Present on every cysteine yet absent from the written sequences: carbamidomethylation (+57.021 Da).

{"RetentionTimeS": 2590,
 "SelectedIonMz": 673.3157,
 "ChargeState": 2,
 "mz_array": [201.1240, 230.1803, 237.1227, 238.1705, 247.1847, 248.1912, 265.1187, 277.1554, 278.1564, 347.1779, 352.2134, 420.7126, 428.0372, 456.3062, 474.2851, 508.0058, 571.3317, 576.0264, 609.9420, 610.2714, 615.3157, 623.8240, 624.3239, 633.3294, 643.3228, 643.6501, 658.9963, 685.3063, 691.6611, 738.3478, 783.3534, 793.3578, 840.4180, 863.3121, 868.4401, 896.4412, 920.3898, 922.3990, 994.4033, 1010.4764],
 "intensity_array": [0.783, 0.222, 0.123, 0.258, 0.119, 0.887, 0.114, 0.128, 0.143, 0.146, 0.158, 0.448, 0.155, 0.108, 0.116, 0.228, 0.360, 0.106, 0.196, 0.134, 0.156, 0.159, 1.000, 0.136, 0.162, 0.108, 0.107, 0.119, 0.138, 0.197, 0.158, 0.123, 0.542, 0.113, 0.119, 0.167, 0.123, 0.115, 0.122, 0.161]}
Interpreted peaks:
238.1705 y2
278.1564 b2
347.1779 b3-H3PO4
352.2134 y3
624.3239 parent-H3PO4^2
783.3534 b6-H3PO4
863.3121 b6-H2O
896.4412 b7-H3PO4
994.4033 b7
1010.4764 b8-H3PO4
Likeliest peptide: R(+6.02)DS(+79.97)WSYINSK(+4.03), probability 0.80 or R(+6.02)DSWS(+79.97)YINSK(+4.03), probability 0.15
Protein: Integrin alpha-4 (ITGA4, P13612); Protein's organism: Homo sapiens; Neutral mass: 1344.617 Da

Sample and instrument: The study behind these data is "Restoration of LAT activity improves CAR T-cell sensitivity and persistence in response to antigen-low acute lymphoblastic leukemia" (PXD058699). The sample originates from Homo sapiens. Sample details: strain: Jurkat (CD22BBz CAR clone) co-incubated with NALM6; material: cells; time: 15 min co-incubation; extract: phosphopeptides (TiO2 and Fe-NTA enrichment); fraction: high pH fraction 6. Proteins were subjected to digestion with trypsin. Instrument = Q Exactive HF-X; fragmentation = HCD.